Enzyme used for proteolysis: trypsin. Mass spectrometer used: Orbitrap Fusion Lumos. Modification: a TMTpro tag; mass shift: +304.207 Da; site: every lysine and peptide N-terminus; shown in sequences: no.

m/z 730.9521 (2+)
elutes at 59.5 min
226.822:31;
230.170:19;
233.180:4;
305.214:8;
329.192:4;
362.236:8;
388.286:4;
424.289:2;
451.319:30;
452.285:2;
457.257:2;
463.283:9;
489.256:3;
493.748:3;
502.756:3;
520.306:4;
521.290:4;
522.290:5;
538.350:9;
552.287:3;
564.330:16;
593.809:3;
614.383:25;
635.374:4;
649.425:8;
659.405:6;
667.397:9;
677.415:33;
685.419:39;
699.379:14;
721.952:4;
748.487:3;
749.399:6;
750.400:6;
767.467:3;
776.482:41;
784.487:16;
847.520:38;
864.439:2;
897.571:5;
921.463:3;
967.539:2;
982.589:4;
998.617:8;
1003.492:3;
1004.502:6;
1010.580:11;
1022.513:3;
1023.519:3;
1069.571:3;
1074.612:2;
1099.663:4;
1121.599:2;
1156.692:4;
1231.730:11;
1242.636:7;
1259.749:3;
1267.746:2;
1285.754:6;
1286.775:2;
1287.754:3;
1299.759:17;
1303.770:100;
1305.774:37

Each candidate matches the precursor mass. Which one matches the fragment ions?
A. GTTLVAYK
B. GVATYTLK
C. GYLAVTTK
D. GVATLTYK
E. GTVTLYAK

It is A, GTTLVAYK.

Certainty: very strong, 99%
Interpreted peaks:
cleaved tag	305.214
b1	362.236
y1	451.319
b2	463.283
b3	564.330
y2	614.383
b4-18	659.405
b4	677.415
y3	685.419
p-18^2	721.952
a5	748.487
y4-17	767.467
b5	776.482
y4	784.487
b6	847.520
y5	897.571
a7	982.589
y6	998.617
b7	1010.580
y7	1099.663